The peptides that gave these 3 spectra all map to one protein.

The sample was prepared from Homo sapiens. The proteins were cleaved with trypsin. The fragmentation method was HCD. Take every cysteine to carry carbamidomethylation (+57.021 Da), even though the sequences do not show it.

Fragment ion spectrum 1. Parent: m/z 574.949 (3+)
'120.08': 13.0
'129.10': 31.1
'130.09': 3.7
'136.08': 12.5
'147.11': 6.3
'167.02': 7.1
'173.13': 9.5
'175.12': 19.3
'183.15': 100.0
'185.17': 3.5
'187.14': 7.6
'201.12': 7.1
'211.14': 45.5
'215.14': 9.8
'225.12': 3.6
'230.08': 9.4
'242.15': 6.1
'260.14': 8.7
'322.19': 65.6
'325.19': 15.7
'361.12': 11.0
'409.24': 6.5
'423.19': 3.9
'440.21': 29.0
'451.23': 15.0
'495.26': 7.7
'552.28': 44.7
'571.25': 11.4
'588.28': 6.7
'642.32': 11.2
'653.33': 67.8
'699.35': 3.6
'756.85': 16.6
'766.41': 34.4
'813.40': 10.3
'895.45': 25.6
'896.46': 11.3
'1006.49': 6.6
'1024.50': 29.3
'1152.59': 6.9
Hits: {"PLNDMKQ(+0.98)ELTTEFR": "confident"}
Assigned peaks: 120.08 immonium F, 175.12 y1+, 183.15 a2+, 187.14 int. LT-CO, 211.14 b2+, 215.14 int. LT, 230.08 int. ND, 260.14 int. MK, 322.19 y2+, 325.19 b3+, 361.12 int. NDM, 423.19 b4-NH3+, 440.21 b4+, 451.23 y3+, 552.28 y4+, 571.25 b5+, 642.32 y10++, 653.33 y5+, 699.35 b6+, 756.85 y12++, 766.41 y6+, 813.40 y13++, 895.45 y7+, 1006.49 y8-H2O+, 1024.50 y8+, 1152.59 y9+

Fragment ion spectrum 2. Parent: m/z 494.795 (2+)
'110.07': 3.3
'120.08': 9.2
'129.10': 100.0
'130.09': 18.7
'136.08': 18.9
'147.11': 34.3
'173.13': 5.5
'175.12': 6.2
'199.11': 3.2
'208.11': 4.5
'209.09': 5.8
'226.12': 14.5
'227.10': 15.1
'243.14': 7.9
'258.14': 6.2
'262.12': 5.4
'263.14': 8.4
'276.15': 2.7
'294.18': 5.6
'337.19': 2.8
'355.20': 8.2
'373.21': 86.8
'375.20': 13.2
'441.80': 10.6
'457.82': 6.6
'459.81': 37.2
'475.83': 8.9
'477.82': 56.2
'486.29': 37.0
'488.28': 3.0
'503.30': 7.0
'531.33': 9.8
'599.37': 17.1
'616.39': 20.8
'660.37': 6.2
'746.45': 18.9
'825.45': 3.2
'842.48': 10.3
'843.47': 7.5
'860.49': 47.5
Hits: {"KNFLLPQ(+0.98)K": "confident"}
Assigned peaks: 120.08 immonium F, 129.10 y1-H2O+, 130.09 y1-NH3+, 147.11 y1+, 199.11 int. PQ(+0.98)-CO, 226.12 b2-NH3+, 227.10 int. PQ(+0.98), 243.14 b2+, 258.14 y2-H2O+, 262.12 int. NF, 276.15 y2+, 355.20 y3-H2O+, 373.21 y3+, 375.20 int. NFL, 486.29 y4+, 488.28 int. NFLL, 503.30 b4+, 599.37 y5+, 616.39 b5+, 746.45 y6+, 825.45 b7-NH3+, 842.48 b7+, 843.47 y7-NH3+, 860.49 y7+

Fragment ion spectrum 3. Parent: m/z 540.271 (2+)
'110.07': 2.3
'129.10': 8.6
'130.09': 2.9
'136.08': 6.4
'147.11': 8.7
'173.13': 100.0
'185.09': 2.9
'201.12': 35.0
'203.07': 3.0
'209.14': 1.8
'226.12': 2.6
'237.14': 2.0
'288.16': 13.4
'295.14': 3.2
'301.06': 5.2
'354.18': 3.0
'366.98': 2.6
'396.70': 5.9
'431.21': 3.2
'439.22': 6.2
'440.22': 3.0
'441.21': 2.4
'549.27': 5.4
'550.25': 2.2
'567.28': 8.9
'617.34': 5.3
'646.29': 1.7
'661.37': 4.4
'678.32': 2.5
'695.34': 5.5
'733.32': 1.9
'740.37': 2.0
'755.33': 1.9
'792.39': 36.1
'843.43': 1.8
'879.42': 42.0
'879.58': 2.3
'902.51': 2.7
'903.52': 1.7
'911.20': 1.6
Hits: {"SLSPQQYQ(+0.98)K": "confident"}
Assigned peaks: 129.10 y1-H2O+, 130.09 y1-NH3+, 136.08 immonium Y, 147.11 y1+, 173.13 a2+, 185.09 int. SP, 201.12 b2+, 226.12 int. PQ, 288.16 b3+, 354.18 int. PQQ, 396.70 y6++, 431.21 y7-H2O++, 439.22 y3+, 440.22 y7++, 441.21 int. SPQQ, 549.27 y4-H2O+, 550.25 y4-NH3+, 567.28 y4+, 678.32 y5-NH3+, 695.34 y5+, 792.39 y6+, 879.42 y7+

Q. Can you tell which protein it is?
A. Interferon epsilon (IFNE, Q86WN2).

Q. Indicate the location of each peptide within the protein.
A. KNFLLPQK (58-65), SLSPQQYQK (66-74), PLNDMKQELTTEFR (192-205).

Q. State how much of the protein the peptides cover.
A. covered=31; length=208 residues; coverage=15%